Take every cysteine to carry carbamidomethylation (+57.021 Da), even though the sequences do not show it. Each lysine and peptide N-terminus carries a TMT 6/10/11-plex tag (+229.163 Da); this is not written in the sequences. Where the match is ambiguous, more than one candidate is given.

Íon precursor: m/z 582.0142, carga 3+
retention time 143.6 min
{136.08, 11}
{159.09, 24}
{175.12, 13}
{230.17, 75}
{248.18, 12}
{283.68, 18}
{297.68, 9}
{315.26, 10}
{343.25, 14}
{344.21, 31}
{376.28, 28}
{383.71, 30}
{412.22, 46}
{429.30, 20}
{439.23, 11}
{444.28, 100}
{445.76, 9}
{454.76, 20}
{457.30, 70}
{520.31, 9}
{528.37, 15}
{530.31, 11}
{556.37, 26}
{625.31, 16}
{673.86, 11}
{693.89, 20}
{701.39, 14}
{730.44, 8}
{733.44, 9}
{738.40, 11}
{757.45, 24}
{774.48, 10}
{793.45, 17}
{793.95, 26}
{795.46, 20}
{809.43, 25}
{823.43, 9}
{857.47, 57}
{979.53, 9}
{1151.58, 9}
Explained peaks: y1 376.28, y5 774.48, y6 2+ 444.28, y10 2+ 701.39, b1 343.25, b2 457.30, b3 556.37, b5 857.47, y5-NH3 757.45, a1 315.26, a2 429.30, a3 528.37, immonium W 159.09, cleaved tag 230.17
Match: LNVWDIGGQRK, probability 99%
Modifications: only the fixed ones; Formula: C73[13C]8H132N20[15N]2O20; Error: +0.6 ppm; Share of listed intensity explained: 54%; Bonds covered: 6 of 10; Protein match: ADP-ribosylation factor-like protein 3 (ARL3, P36405); Protein positions: 63-73; Taxon: Homo sapiens; Precursor neutral mass: 1743.021 Da; Order not shown by the fragments: W4-D5, G7-R10
Another precursor seems to contribute: NLHGDGIALWYTR, charge 3, m/z 582.32; its peaks: y1 175.12, y3 439.23, y4 625.31, y5 738.40, y6 809.43, b6 823.43, y8 979.53, y10 1151.58

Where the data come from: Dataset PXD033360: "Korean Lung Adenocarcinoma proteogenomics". The biological source of the sample is Homo sapiens. Experimental condition: material: lung tissue; clinical group: never-smoker lung adenocarcinoma without EGFR or ALK alteration; extract: tryptic peptides, high-pH reversed-phase fraction, global proteome; fraction: 24. Proteins were proteolysed with trypsin. The measurements used Q Exactive as the mass spectrometer and HCD for fragmentation.